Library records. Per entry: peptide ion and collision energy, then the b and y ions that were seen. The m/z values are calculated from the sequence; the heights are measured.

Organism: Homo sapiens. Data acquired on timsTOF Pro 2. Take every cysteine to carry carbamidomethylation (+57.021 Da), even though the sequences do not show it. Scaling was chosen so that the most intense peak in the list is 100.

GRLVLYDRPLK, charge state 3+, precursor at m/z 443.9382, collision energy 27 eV
327.214; 45 = b3
357.250; 32 = y3
426.282; 39 = b4
452.766; 47 = y7²⁺
487.283; 39 = b8²⁺
513.351; 53 = y4
535.809; 45 = b9²⁺
539.366; 40 = b5
592.351; 100 = b10²⁺
628.378; 49 = y5
702.430; 19 = b6
791.441; 37 = y6
817.457; 25 = b7
904.525; 15 = y7
1003.594; 36 = y8

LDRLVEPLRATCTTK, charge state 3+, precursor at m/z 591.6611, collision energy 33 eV
385.219; 49 = b3
498.303; 44 = b4
509.239; 48 = y4
524.284; 29 = y9²⁺
546.830; 29 = b9²⁺
597.372; 52 = b5
632.872; 78 = b11²⁺
638.340; 46 = y11²⁺
681.324; 40 = y6
694.882; 37 = y12²⁺
712.888; 95 = b12²⁺
726.414; 34 = b6
763.411; 60 = b13²⁺
772.932; 64 = y13²⁺
813.935; 100 = b14²⁺
936.551; 42 = b8
1264.737; 19 = b11

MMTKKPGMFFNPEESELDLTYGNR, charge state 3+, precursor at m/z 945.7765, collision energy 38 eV
346.183; 85 = y3
509.247; 29 = y4
610.294; 50 = y5
620.326; 9 = b5
648.807; 45 = y11²⁺
657.314; 44 = b11²⁺
723.378; 35 = y6
761.855; 58 = y13²⁺
770.361; 52 = b13²⁺
818.876; 47 = y14²⁺
834.883; 59 = b14²⁺
838.405; 42 = y7
878.399; 68 = b15²⁺
892.410; 55 = y15²⁺
905.441; 32 = b8
942.920; 81 = b16²⁺
951.489; 51 = y8
1052.509; 44 = b9
1056.976; 100 = b18²⁺
1059.975; 72 = y18²⁺
1080.532; 37 = y9
1108.502; 35 = y19²⁺
1113.518; 51 = b19²⁺
1164.042; 77 = b20²⁺
1167.564; 44 = y10
1172.549; 59 = y20²⁺
1236.597; 86 = y21²⁺
1296.607; 35 = y11
1313.620; 16 = b11
1522.702; 18 = y13

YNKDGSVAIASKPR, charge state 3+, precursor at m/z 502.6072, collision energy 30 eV
336.214; 100 = y6²⁺
400.267; 38 = y3
464.782; 58 = y9²⁺
487.299; 79 = y4
493.293; 68 = y10²⁺
510.261; 50 = b10²⁺
550.807; 63 = y11²⁺
558.336; 96 = y5
614.854; 30 = y12²⁺
665.289; 31 = b6
671.420; 43 = y6
671.875; 81 = y13²⁺
742.457; 33 = y7
764.357; 41 = b7
835.394; 28 = b8
841.525; 29 = y8
1019.516; 38 = b10
1106.548; 44 = b11